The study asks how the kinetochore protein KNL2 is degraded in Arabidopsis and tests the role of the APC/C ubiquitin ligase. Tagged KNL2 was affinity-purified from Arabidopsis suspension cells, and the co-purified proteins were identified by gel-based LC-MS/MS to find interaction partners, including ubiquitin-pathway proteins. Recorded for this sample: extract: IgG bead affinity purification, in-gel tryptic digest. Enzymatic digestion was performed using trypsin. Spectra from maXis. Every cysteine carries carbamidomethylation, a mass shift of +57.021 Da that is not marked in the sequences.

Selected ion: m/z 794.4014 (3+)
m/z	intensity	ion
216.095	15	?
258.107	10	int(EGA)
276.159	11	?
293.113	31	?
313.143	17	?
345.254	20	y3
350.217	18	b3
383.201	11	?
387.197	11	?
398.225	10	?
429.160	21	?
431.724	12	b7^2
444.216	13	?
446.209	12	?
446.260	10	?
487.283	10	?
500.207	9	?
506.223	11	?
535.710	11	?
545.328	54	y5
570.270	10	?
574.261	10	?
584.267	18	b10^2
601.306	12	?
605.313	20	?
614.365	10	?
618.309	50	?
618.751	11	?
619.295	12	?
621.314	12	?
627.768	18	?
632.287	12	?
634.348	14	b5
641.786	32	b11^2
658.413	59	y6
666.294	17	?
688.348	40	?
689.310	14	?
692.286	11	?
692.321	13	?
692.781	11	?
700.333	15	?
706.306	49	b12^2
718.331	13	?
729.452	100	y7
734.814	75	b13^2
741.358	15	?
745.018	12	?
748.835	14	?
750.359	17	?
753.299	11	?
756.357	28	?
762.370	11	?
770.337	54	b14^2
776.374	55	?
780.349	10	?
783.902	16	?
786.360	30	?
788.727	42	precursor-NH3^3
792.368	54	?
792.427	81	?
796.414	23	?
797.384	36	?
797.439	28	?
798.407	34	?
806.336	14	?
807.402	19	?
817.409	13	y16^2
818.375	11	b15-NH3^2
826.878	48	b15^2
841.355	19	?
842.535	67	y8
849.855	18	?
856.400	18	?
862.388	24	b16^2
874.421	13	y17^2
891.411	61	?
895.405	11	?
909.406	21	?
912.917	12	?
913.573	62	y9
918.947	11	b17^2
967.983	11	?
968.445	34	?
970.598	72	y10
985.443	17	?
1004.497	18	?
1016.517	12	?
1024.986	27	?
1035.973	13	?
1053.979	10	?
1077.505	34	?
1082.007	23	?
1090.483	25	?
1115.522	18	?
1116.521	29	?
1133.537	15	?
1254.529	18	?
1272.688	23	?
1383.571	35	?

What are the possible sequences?
VLHFHNNM[Oxidation]TGDEGALAIAEVVK - 99%